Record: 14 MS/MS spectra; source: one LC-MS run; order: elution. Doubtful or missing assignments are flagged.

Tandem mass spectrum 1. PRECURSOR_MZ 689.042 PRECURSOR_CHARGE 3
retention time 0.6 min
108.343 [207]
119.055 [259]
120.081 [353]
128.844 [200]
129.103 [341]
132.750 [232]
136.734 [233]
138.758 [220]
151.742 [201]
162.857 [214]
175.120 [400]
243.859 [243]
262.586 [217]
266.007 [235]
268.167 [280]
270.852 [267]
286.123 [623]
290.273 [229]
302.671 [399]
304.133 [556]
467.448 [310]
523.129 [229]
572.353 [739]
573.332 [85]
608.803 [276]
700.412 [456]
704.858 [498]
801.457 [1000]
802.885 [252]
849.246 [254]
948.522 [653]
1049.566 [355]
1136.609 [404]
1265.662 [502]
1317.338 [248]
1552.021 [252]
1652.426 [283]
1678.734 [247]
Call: IMVIKDVERDEIEFVTK isolated at M+1
Match probability: 0.50
Neutral mass: 2064.104 Da (M+1 peak)
Fragment annotation: 1136.609 y9, 1265.662 y10, 700.412 b6, 129.103 y1-H2O, 120.081 imm(F)

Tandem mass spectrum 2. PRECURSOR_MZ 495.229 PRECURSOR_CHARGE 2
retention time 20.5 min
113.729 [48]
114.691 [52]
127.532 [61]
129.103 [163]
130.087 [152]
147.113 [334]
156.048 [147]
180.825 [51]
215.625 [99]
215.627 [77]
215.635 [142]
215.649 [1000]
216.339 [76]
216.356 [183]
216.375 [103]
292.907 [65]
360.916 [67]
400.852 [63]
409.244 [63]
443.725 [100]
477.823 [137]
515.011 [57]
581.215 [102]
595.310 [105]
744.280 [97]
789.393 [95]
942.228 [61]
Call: CPGHADYVK
Match probability: 0.90
Neutral mass: 988.443 Da
Fragment annotation: 147.113 y1, 409.244 y3, 595.310 y5, 789.393 y7, 443.725 y8^2, 581.215 b6, 744.280 b7, 129.103 y1-H2O, 130.087 y1-NH3

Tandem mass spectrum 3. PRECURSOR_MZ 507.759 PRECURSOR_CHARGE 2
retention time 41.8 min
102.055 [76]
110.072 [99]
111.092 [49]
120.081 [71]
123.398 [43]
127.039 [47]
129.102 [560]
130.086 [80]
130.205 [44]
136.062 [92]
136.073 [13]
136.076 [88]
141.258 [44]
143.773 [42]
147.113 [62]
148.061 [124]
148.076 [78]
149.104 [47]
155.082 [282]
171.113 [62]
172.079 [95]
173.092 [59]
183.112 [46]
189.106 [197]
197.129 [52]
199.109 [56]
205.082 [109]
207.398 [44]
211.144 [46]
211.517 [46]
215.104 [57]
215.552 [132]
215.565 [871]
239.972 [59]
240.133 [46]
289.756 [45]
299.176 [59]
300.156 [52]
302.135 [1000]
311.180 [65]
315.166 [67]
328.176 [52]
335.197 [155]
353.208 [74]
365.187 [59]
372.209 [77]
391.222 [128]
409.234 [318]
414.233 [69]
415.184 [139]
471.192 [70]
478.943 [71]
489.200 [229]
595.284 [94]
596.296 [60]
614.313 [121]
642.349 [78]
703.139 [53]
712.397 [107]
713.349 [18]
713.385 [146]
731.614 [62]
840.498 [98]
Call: AKDVEAVPGE
Match probability: 0.99
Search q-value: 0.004
Neutral mass: 1013.503 Da
Fragment annotation: 148.061 y1, 205.082 y2, 302.135 y3, 315.166 b3, 414.233 b4, 614.313 b6, 713.385 b7, 183.112 b2-NH3, 300.156 VEA internal, 415.184 DVEA internal, 102.055 imm(E)

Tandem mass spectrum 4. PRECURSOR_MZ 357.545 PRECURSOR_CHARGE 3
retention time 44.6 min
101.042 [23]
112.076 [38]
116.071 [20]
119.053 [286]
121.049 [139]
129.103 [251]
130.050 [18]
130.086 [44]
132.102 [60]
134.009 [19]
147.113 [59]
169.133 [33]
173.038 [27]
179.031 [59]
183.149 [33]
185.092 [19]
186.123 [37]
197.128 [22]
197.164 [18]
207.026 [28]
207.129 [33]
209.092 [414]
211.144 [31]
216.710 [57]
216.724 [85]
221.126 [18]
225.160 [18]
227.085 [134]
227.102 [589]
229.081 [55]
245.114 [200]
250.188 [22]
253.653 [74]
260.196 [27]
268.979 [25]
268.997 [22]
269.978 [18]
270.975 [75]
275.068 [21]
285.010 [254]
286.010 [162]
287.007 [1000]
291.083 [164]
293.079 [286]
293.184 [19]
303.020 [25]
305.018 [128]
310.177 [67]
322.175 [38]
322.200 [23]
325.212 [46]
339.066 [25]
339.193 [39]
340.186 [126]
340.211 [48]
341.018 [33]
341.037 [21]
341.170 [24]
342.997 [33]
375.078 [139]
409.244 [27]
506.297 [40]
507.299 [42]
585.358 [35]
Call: unknown
Neutral mass: 1069.613 Da

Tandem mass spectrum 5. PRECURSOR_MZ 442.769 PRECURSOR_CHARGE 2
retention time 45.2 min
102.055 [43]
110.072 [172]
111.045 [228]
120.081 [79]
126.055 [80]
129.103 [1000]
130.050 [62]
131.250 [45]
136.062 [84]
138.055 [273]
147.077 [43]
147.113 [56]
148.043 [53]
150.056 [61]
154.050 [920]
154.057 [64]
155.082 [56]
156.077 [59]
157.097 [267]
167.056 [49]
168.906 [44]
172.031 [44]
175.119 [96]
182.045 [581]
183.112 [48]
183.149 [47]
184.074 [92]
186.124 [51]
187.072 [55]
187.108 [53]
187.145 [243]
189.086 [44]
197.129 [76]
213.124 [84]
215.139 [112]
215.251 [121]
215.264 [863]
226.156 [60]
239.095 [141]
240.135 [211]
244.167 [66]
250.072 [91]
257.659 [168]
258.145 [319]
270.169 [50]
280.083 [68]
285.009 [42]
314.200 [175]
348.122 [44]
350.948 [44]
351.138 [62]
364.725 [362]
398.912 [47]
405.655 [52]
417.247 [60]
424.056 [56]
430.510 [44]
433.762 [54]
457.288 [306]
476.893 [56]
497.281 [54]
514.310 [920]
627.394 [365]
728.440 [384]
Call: GVTLGPKGR
Match probability: 0.99
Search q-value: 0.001
Neutral mass: 883.523 Da
Fragment annotation: 175.119 y1, 457.288 y4, 514.310 y5, 257.659 y5^2, 627.394 y6, 314.200 y6^2, 728.440 y7, 364.725 y7^2, 157.097 b2, 258.145 b3, 497.281 y5-NH3, 240.135 b3-H2O, 129.103 a2, 433.762 p-H2O^2, 155.082 GP internal, 186.124 KG internal, 187.145 TL-CO internal, 197.129 TL-H2O internal, 215.139 TL internal, 226.156 PK internal

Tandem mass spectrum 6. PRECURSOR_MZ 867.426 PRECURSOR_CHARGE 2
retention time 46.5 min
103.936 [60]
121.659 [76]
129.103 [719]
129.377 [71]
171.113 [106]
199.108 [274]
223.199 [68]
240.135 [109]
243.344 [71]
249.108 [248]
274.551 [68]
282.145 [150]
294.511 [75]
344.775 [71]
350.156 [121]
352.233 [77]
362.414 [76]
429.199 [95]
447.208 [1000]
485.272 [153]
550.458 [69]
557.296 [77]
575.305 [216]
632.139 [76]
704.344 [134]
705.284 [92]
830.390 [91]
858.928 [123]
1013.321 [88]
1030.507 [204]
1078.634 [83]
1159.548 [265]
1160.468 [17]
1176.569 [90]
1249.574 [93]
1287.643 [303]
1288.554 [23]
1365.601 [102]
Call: KLQDSEESIEKPTTE
Match probability: 0.99
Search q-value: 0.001
Neutral mass: 1732.837 Da
Fragment annotation: 249.108 y2, 350.156 y3, 447.208 y4, 575.305 y5, 704.344 y6, 1249.574 y11, 485.272 b4, 830.390 b7, 1030.507 b9, 1159.548 b10, 1287.643 b11, 429.199 y4-H2O, 557.296 y5-H2O, 352.233 b3-H2O, 171.113 PT-CO internal, 199.108 PT internal

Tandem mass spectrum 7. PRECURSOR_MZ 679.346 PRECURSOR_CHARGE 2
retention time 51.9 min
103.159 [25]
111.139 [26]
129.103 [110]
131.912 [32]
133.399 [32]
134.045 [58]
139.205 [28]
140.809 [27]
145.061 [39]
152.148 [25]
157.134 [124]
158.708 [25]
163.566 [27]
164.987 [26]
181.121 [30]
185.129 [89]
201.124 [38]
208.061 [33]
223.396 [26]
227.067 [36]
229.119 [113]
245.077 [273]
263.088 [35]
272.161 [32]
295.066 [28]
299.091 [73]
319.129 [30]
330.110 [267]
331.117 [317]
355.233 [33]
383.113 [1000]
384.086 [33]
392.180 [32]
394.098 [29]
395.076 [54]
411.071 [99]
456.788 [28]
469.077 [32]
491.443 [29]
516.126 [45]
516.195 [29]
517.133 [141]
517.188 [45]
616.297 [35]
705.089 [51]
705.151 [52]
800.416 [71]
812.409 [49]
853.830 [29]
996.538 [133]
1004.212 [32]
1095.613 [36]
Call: ALSTSKPDPVVED
Match probability: 0.99
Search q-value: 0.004
Neutral mass: 1356.677 Da
Fragment annotation: 134.045 y1, 263.088 y2, 185.129 b2, 272.161 b3, 800.416 b8, 996.538 b10, 1095.613 b11, 245.077 y2-H2O, 157.134 a2

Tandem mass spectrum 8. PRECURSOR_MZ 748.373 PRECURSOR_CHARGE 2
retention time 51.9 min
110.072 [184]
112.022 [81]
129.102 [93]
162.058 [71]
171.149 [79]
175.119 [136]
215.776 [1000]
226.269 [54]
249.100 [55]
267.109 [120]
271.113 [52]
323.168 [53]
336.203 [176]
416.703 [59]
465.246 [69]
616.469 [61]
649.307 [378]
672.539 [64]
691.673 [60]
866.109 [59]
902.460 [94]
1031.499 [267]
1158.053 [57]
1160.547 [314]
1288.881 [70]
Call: VVHQ[Deamidated]EGDVEIVDR
Match probability: 0.90
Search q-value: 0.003
Neutral mass: 1494.731 Da
Fragment annotation: 175.119 y1, 902.460 y8, 1031.499 y9, 1160.547 y10, 649.307 y11^2, 336.203 b3, 465.246 b4, 171.149 a2, 267.109 HQ[Deamidated] internal, 110.072 imm(H)

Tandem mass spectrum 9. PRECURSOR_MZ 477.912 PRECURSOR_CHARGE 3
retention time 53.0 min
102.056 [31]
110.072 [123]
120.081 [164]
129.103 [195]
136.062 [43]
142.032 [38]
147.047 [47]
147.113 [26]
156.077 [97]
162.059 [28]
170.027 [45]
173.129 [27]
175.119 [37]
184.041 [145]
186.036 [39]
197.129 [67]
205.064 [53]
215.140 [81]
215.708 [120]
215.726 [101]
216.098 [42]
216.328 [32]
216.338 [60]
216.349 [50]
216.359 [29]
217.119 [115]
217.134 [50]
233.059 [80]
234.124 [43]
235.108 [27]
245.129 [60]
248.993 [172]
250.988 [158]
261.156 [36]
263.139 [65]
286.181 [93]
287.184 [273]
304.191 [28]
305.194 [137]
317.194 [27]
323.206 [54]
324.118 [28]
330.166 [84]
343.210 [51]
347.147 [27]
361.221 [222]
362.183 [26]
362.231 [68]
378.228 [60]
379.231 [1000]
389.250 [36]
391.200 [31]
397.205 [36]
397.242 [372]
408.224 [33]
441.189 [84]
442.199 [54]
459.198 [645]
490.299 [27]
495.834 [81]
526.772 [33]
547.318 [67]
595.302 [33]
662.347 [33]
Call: ELHFN[Deamidated]KDGTTIR
Match probability: 0.85
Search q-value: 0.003
Neutral mass: 1430.714 Da
Fragment annotation: 175.119 y1, 389.250 y3, 490.299 y4, 547.318 y5, 662.347 y6, 526.772 y9^2, 595.302 y10^2, 397.205 y10^3, 362.183 b3-H2O, 102.056 a1, 215.140 a2, 110.072 imm(H), 120.081 imm(F)

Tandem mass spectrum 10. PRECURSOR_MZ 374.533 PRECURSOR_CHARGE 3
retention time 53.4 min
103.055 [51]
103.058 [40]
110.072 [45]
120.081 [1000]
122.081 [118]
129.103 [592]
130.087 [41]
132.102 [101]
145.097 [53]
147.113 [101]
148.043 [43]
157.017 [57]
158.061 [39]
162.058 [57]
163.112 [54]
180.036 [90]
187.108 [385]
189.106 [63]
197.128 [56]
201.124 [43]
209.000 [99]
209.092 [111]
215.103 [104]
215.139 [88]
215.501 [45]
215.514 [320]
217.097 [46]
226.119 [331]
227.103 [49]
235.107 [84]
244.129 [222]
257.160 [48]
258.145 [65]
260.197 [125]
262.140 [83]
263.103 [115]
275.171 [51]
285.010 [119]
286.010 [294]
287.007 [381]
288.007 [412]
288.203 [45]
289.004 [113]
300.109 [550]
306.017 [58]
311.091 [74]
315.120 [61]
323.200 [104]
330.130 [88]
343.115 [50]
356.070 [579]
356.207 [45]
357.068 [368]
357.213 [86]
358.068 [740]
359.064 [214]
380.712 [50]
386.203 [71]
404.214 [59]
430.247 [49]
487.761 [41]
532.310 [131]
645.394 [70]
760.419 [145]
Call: FDVDIKEQK
Match probability: 0.99
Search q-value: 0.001
Neutral mass: 1120.577 Da
Fragment annotation: 147.113 y1, 275.171 y2, 404.214 y3, 532.310 y4, 645.394 y5, 323.200 y5^2, 760.419 y6, 380.712 y6^2, 430.247 y7^2, 487.761 y8^2, 263.103 b2, 129.103 y1-H2O, 130.087 y1-NH3, 257.160 y2-H2O, 258.145 y2-NH3, 386.203 y3-H2O, 235.107 a2, 330.130 DVD internal, 357.213 DIK internal, 120.081 imm(F)

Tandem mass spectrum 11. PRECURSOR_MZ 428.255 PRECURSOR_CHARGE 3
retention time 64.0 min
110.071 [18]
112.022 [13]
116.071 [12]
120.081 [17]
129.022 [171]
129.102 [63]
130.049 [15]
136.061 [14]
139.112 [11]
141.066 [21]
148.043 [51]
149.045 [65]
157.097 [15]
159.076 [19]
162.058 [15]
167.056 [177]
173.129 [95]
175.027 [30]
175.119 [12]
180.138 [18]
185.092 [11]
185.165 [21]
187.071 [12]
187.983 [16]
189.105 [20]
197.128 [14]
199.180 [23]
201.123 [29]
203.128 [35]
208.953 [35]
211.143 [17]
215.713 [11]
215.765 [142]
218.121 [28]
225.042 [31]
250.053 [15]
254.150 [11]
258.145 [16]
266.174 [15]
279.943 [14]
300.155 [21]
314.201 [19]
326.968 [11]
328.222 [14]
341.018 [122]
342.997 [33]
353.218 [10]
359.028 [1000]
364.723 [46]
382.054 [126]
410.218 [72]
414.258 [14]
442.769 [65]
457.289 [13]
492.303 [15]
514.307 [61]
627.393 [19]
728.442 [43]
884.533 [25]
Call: ADLVGVTLGPKGR
Match probability: 0.90
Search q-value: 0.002
Neutral mass: 1281.743 Da
Fragment annotation: 175.119 y1, 457.289 y4, 514.307 y5, 627.393 y6, 314.201 y6^2, 728.442 y7, 364.723 y7^2, 414.258 y8^2, 884.533 y9, 442.769 y9^2, 492.303 y10^2, 187.071 b2, 300.155 b3, 159.076 a2

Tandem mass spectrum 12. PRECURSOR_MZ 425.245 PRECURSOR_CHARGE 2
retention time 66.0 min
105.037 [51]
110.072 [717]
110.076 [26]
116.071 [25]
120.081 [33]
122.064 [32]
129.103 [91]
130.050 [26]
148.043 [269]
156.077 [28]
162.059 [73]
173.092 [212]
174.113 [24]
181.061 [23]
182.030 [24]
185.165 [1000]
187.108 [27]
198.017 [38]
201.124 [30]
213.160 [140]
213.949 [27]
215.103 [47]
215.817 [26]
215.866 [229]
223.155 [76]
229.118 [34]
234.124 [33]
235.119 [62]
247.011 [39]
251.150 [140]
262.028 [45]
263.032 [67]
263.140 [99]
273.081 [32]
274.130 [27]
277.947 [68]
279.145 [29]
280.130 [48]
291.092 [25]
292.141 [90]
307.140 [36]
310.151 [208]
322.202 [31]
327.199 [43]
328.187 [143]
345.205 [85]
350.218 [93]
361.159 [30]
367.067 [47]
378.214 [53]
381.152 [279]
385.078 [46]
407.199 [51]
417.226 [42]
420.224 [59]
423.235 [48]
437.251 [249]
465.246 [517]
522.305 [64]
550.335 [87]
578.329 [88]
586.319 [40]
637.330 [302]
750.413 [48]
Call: unassigned
Neutral mass: 848.475 Da

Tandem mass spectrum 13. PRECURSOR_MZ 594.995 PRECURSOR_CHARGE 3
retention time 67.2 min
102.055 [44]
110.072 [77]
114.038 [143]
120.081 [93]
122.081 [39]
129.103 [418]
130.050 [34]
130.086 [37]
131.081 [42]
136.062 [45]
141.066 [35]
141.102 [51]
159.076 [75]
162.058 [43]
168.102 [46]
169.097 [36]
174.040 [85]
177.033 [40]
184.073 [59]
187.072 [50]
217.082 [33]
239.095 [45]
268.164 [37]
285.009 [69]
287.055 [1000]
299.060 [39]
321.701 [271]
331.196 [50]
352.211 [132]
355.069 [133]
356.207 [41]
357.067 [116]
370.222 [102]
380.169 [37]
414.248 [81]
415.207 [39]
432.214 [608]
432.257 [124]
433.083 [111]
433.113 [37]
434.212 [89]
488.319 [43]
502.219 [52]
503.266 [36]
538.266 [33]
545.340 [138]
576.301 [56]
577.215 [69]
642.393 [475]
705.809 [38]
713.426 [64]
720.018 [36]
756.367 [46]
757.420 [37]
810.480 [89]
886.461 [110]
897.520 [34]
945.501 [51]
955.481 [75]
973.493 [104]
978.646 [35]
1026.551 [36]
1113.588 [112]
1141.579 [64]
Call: ASESRLIESPAPGIISR
Match probability: 0.99
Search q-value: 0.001
Neutral mass: 1781.963 Da
Fragment annotation: 488.319 y4, 545.340 y5, 642.393 y6, 321.701 y6^2, 713.426 y7, 810.480 y8, 897.520 y9, 1026.551 y10, 159.076 b2, 757.420 b7, 886.461 b8, 973.493 b9, 1141.579 b11, 141.066 b2-H2O, 955.481 b9-H2O, 131.081 a2, 945.501 a9, 1113.588 a11, 268.164 PGI internal, 102.055 imm(E)

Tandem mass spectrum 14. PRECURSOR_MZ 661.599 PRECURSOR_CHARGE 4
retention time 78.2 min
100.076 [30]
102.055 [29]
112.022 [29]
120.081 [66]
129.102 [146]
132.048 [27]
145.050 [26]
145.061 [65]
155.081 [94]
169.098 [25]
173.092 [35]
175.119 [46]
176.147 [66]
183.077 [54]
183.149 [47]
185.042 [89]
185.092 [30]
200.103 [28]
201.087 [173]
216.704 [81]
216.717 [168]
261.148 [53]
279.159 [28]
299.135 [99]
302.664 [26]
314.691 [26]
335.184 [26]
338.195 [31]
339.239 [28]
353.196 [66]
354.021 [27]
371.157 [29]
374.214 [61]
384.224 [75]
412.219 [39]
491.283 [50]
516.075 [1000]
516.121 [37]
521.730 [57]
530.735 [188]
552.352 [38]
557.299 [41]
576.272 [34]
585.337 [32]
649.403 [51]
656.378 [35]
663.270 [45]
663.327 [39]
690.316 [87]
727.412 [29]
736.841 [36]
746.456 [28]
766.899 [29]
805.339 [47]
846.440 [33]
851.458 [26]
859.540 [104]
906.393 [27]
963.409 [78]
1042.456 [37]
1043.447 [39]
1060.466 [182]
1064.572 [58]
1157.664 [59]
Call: EAIPIKVGGPPLPSGGLPGTDNSDQAR
Match probability: 0.90
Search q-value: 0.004
Neutral mass: 2642.367 Da
Fragment annotation: 175.119 y1, 374.214 y3, 576.272 y5, 690.316 y6, 805.339 y7, 906.393 y8, 963.409 y9, 1060.466 y10, 530.735 y10^2, 201.087 b2, 1042.456 y10-H2O, 1043.447 y10-NH3, 521.730 y10-H2O^2, 183.077 b2-H2O, 727.412 b16-NH3^2, 102.055 a1, 173.092 a2, 299.135 PSGG internal, 339.239 PIK internal, 371.157 PGTD internal, 412.219 PSGGL internal, 552.352 PIKVGG internal

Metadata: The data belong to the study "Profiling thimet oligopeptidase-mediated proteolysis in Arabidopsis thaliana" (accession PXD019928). Sample species: Arabidopsis thaliana. Sample details: strain: Col-0; material: leaf (rosette); genotype: wild type; time: 6 weeks; extract: TCA/acetone extract, SCX peptide enrichment. Digest: trypsin. The instrument was Q Exactive HF-X.